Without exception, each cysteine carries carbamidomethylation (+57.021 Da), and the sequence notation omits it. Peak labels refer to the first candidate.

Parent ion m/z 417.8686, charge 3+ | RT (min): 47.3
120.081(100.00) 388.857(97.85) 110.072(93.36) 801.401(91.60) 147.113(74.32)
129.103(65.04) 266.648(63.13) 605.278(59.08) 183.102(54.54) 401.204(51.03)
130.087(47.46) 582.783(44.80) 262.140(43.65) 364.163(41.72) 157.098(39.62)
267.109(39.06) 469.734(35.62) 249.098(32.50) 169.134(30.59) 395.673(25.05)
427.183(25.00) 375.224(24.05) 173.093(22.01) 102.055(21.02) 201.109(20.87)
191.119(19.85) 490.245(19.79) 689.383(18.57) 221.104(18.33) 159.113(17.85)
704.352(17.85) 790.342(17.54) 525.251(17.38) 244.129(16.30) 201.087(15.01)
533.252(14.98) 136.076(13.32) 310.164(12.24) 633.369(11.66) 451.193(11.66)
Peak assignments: 102.055 (imm. E), 110.072 (imm. H), 129.103 (y1-H2O), 130.087 (y1-NH3), 147.113 (y1), 157.098 (a2), 244.129 (y2-H2O), 249.098 (int. EH-H2O), 262.140 (y2), 267.109 (int. EH), 364.163 (int. PEH), 375.224 (y3), 388.857 (y10 3+), 401.204 (y7 2+), 427.183 (int. PVDD), 451.193 (b4), 469.734 (y8 2+), 525.251 (y9-H2O 2+), 582.783 (y10 2+), 605.278 (y5), 704.352 (y6), 801.401 (y7)
Putative IDs:
  SPEHPVDDIDK	99%
PTMs: none | Elemental formula: C53H82N14O21 | Monoisotopic mass: 1250.5779 Da | Precursor mass error: +4.8 ppm | Bond coverage: 8 of 10 | Observed mass: 1250.584 Da | Residues the ladder does not order: P2-E3

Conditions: Derived from Homo sapiens. Conditions of this sample: material: colorectal tissue, microdissected cells (FFPE); clinical group: adenoma. The digestion used trypsin. MS2 fragmentation method: HCD.